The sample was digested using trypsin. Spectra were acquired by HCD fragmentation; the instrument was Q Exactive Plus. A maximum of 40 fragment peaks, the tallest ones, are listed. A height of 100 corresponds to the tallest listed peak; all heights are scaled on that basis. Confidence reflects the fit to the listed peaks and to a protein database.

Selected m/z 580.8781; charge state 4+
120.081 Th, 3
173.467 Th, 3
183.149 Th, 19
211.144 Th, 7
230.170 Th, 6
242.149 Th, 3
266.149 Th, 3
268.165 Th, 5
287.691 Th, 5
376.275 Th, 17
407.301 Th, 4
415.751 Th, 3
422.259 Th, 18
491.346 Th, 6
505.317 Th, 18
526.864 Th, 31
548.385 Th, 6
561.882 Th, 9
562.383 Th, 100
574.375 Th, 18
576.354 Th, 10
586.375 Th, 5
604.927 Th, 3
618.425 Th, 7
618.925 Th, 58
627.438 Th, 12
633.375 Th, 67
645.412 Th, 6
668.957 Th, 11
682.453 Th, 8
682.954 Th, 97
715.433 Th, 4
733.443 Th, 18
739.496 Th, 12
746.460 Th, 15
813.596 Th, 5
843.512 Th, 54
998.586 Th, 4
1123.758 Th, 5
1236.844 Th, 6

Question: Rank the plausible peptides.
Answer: [TMT6plex]-LK[TMT6plex]IPAAAIQIPIGAEK[TMT6plex]
Confidence: 99%
Close rivals: none close

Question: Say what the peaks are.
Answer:
183.149 → internal IP-CO
211.144 → internal IP
230.170 → tag ion
242.149 → internal IQ
268.165 → internal PIG
376.275 → y(1)
407.301 → b(3)^2+
422.259 → y(6)^2+
491.346 → b(5)^2+
505.317 → y(2)
526.864 → b(6)^2+
562.383 → b(7)^2+
576.354 → y(3)
618.925 → b(8)^2+
633.375 → y(4)
682.954 → b(9)^2+
739.496 → b(10)^2+
746.460 → y(5)
813.596 → b(3)
843.512 → y(6)
1123.758 → b(7)
1236.844 → b(8)
Likely co-fragmented peptide: [TMT6plex]-GVLSFPPAVAPTK[TMT6plex] [z=3] - y(3) 574.375, b(4) 586.375, y(4) 645.412, b(5) 733.443, b(8) 998.586